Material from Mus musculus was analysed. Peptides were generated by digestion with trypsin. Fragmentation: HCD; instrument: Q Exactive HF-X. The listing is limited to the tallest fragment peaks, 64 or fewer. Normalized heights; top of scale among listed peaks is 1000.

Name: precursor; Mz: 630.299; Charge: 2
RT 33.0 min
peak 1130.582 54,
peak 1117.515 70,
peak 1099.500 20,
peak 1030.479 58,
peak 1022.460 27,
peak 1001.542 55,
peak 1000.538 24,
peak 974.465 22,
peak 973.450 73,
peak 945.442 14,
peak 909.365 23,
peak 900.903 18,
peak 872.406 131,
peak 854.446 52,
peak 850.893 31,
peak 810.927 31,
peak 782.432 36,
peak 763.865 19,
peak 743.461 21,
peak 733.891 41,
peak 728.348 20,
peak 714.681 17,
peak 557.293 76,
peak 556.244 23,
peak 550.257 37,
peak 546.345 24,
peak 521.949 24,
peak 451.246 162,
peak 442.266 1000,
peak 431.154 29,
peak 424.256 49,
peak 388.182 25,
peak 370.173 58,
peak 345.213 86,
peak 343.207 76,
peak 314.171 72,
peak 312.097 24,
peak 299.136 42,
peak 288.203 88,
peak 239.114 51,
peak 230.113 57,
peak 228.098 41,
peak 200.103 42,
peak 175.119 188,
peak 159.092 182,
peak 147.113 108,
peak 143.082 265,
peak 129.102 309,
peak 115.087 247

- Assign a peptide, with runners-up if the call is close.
  1) AASGTWEDPPTK - very high, 99%

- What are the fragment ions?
  115.087  a2
129.102  y1-H2O
143.082  b2
147.113  y1
159.092  imm. W
230.113  b3
345.213  y3
370.173  b5-H2O
388.182  b5
424.256  y4-H2O
431.154  internal WED
442.266  y4
550.257  y10-H2O^2+
557.293  y5
1030.479  y9
1099.500  y10-H2O
1117.515  y10

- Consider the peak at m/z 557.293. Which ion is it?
  The signal at m/z 557.293 corresponds to y5, namely the last 5 residues (DPPTK), charge 1+.

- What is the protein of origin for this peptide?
  Zinc finger protein 646 (Zfp646, Q6NV66), residues 150 to 161.